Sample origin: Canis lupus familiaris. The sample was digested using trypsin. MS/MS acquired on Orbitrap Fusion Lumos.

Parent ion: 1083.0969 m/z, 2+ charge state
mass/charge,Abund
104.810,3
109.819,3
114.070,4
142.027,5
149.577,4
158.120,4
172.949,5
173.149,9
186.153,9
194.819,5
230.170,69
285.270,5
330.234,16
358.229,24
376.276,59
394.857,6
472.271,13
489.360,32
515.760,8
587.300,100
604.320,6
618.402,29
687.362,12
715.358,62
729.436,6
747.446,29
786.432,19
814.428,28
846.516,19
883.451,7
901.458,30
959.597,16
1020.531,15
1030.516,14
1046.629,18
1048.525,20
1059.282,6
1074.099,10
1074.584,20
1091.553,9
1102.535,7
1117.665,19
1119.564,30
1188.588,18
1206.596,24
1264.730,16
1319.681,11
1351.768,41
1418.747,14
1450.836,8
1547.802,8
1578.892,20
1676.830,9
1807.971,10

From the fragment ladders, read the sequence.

Precursor at m/z 1083.0969 and 2+, hence neutral mass 2164.179 Da.

From the C-terminus, the y series, with water plus one proton (19.018) as its origin:
y1 376.276: +357.258 = K(+229.16)
y2 489.360: +113.084 = L/I
y3 618.402: +129.042 = E
y4 747.446: +129.044 = E
y5 846.516: +99.070 = V
y6 959.597: +113.081 = L/I
y7 1046.629: +87.032 = S
y8 1117.665: +71.036 = A
y9 1264.730: +147.065 = F
y10 1351.768: +87.038 = S
y11 1450.836: +99.068 = V
y12 1578.892: +128.056 = Q
y14 1807.971: +229.079 = a gap (could be D + N, in either order)
MH+ minus the last y ion: 357.22 = Q with the terminal +229.16

b series read N-terminus first; origin at a proton (1.007):
b1 358.229: +357.222 = Q with the terminal +229.16
b2 472.271: +114.042 = N
b3 587.300: +115.029 = D
b4 715.358: +128.058 = Q
b5 814.428: +99.070 = V
b6 901.458: +87.030 = S
b7 1048.525: +147.067 = F
b8 1119.564: +71.039 = A
b9 1206.596: +87.032 = S
b10 1319.681: +113.085 = L/I
b11 1418.747: +99.066 = V
b12 1547.802: +129.055 = E
b13 1676.830: +129.028 = E
MH+ minus water minus the last b ion: 470.35 = a gap (could be K(+229.16) + L/I, in either order)

The peptide that matches is [+229.1629]-QNDQVSFASLVEELK[+229.1629], with a calculated mass of 2164.178 Da. Telling L from I takes more than these masses.

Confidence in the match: very strong, 99%
Assigned peaks:
376.276 y_1+
489.360 y_2+
618.402 y_3+
747.446 y_4+
846.516 y_5+
959.597 y_6+
1046.629 y_7+
1117.665 y_8+
1264.730 y_9+
1351.768 y_10+
1450.836 y_11+
1578.892 y_12+
1807.971 y_14+
358.229 b_1+
472.271 b_2+
587.300 b_3+
715.358 b_4+
814.428 b_5+
901.458 b_6+
1048.525 b_7+
1119.564 b_8+
1206.596 b_9+
1319.681 b_10+
1418.747 b_11+
1547.802 b_12+
1676.830 b_13+
729.436 y_4-H2O+
883.451 b_6-H2O+
1030.516 b_7-H2O+
1102.535 b_8-NH3+
1188.588 b_9-H2O+
330.234 a_1+
687.362 a_4+
786.432 a_5+
1020.531 a_7+
1074.099 precursor-H2O++
1074.584 precursor-NH3++
230.170 cleaved tag